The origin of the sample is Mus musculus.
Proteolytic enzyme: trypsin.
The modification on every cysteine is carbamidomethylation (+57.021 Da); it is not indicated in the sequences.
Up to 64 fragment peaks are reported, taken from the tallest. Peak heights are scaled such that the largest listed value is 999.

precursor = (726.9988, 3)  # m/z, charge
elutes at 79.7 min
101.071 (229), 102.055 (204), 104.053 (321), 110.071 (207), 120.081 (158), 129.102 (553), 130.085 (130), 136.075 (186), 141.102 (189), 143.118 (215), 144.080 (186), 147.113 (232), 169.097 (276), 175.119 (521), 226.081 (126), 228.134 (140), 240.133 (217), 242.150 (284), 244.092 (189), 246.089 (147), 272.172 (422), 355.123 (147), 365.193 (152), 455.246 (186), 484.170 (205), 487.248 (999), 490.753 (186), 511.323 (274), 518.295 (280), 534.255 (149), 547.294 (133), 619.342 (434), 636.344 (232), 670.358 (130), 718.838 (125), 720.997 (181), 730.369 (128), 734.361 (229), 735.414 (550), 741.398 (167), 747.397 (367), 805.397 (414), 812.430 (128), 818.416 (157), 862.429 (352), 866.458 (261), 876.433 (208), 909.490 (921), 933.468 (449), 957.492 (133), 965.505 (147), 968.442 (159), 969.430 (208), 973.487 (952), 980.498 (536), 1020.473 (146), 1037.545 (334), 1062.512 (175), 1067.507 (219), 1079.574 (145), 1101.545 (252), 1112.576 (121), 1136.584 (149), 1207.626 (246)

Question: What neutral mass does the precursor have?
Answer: Using (m/z − 1.00728) × 3, the mass is 2177.975 Da.

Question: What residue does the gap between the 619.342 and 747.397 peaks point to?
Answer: A residue mass of 128.059, that of glutamine (Q), matches the observed gap of 128.055.

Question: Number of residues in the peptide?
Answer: The peptide has 18 residues.

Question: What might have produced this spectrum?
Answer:
* QDQELEKDMEADQTTLER (99%)

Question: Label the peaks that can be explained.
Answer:
175.12,y1
933.47,y8
619.34,y5
747.40,y6
862.43,y7
104.05,immonium M
518.30,y4
101.07,a1
969.43,b8-17
484.17,b4-17
102.06,immonium E
244.09,b2
721.00,precursor-18^3
1062.51,y9
968.44,y16^2
365.19,y6-18^2
355.12,b3-17
730.37,y6-17
226.08,b2-18
718.84,y12^2
Another precursor seems to contribute: GGLHTVAVMNVGAPAAGM[Oxidation]NAAVR (3+, m/z 727.37): b3 228.13, b7 636.34, y7 734.36, b8 735.41, y8 805.40, b9 866.46, y9 876.43, y10 973.49, b10 980.50, b11 1079.57, y12 1101.55, b12 1136.58, b13 1207.63